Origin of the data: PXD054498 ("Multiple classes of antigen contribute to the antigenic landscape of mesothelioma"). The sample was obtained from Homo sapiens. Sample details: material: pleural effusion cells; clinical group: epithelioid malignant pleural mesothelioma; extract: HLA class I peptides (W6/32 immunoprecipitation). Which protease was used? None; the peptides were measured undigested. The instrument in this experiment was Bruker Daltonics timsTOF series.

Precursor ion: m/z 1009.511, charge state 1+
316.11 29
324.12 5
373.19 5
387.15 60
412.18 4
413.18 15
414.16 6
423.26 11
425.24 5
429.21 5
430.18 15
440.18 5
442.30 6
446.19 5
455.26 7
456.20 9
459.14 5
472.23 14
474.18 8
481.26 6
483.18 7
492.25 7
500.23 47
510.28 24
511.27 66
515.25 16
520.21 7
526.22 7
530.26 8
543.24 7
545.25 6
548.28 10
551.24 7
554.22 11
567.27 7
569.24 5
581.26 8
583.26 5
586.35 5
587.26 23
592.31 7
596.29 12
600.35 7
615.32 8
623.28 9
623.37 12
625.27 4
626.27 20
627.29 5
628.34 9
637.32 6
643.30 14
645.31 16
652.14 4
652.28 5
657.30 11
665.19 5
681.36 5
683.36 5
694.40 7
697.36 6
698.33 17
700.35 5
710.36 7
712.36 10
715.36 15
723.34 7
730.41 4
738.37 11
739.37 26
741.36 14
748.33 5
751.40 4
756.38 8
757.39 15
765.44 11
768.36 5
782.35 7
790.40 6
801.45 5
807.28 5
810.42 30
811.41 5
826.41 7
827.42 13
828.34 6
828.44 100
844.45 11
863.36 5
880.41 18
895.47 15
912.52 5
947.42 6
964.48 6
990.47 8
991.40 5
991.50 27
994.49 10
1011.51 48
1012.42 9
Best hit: DEAAISKLY
Posterior probability: 0.99
Calculated mass: 1008.5128 Da
Backbone bonds with an ion: 7 of 8
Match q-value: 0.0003
Species: Homo sapiens
Ion assignments:
ion	m/z
b3	316.11
b4	387.15
y3	423.26
int. ISKL	442.30
a5	472.23
b5	500.23
y4	510.28
b6-H2O	569.24
b6	587.26
y5	623.37
y6	694.40
b7-NH3	698.33
b7	715.36
y7	765.44
b8-H2O	810.42
b8-NH3	811.41
b8	828.44
p-H2O	991.50
Probable second peptide in the scan: QETAVNIAY, 1+, precursor 1008.49. Ions: b6 643.30, y7 751.40, b7 756.38, b8 827.42